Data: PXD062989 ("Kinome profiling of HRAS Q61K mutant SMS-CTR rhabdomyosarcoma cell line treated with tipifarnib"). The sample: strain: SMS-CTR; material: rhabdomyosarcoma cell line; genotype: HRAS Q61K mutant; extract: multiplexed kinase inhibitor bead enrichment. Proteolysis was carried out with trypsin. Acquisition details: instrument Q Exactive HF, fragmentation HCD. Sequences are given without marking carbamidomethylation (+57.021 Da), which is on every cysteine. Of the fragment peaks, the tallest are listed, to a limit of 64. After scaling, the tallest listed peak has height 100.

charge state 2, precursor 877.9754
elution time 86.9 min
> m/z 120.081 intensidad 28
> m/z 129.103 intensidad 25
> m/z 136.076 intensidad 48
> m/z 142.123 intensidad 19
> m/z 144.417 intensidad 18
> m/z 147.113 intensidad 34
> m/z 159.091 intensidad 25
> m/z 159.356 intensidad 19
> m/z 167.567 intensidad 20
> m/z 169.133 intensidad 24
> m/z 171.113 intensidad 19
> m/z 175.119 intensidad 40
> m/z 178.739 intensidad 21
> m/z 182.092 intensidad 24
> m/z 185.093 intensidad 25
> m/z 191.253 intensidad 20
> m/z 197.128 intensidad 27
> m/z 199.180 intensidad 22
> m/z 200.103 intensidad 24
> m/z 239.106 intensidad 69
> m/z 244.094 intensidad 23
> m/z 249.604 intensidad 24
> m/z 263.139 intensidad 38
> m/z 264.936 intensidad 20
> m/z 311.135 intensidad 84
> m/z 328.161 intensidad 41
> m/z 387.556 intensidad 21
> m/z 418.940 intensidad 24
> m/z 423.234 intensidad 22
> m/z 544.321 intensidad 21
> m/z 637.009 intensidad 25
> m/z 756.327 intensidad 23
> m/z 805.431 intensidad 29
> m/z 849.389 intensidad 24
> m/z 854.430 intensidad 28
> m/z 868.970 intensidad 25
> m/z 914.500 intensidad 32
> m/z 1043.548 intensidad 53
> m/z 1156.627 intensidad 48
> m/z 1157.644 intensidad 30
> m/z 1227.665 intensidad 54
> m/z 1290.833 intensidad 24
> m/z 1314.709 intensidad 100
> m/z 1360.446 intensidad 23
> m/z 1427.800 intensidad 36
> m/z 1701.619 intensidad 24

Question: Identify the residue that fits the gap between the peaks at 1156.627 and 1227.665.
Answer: The spacing of 71.038 matches alanine (A), whose residue mass is 71.037.

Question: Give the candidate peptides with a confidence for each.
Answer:
1. QAQISALEEQLQQIR (prob. 99%)

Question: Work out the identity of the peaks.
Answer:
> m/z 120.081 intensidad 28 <n/a>
> m/z 129.103 intensidad 25 <n/a>
> m/z 136.076 intensidad 48 <n/a>
> m/z 142.123 intensidad 19 <n/a>
> m/z 144.417 intensidad 18 <n/a>
> m/z 147.113 intensidad 34 <n/a>
> m/z 159.091 intensidad 25 <n/a>
> m/z 159.356 intensidad 19 <n/a>
> m/z 167.567 intensidad 20 <n/a>
> m/z 169.133 intensidad 24 <n/a>
> m/z 171.113 intensidad 19 <n/a>
> m/z 175.119 intensidad 40 <y1+>
> m/z 178.739 intensidad 21 <n/a>
> m/z 182.092 intensidad 24 <b2-H2O+>
> m/z 185.093 intensidad 25 <n/a>
> m/z 191.253 intensidad 20 <n/a>
> m/z 197.128 intensidad 27 <n/a>
> m/z 199.180 intensidad 22 <n/a>
> m/z 200.103 intensidad 24 <b2+>
> m/z 239.106 intensidad 69 <n/a>
> m/z 244.094 intensidad 23 <n/a>
> m/z 249.604 intensidad 24 <n/a>
> m/z 263.139 intensidad 38 <n/a>
> m/z 264.936 intensidad 20 <n/a>
> m/z 311.135 intensidad 84 <b3-NH3+>
> m/z 328.161 intensidad 41 <b3+>
> m/z 387.556 intensidad 21 <n/a>
> m/z 418.940 intensidad 24 <n/a>
> m/z 423.234 intensidad 22 <b4-H2O+>
> m/z 544.321 intensidad 21 <y4+>
> m/z 637.009 intensidad 25 <n/a>
> m/z 756.327 intensidad 23 <n/a>
> m/z 805.431 intensidad 29 <y14-NH3++>
> m/z 849.389 intensidad 24 <n/a>
> m/z 854.430 intensidad 28 <n/a>
> m/z 868.970 intensidad 25 <prec-H2O++>
> m/z 914.500 intensidad 32 <y7+>
> m/z 1043.548 intensidad 53 <y8+>
> m/z 1156.627 intensidad 48 <y9+>
> m/z 1157.644 intensidad 30 <n/a>
> m/z 1227.665 intensidad 54 <y10+>
> m/z 1290.833 intensidad 24 <n/a>
> m/z 1314.709 intensidad 100 <y11+>
> m/z 1360.446 intensidad 23 <n/a>
> m/z 1427.800 intensidad 36 <y12+>
> m/z 1701.619 intensidad 24 <n/a>

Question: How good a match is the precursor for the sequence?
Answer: The calculated value is m/z 877.9734, and the resulting error is +2.3 ppm.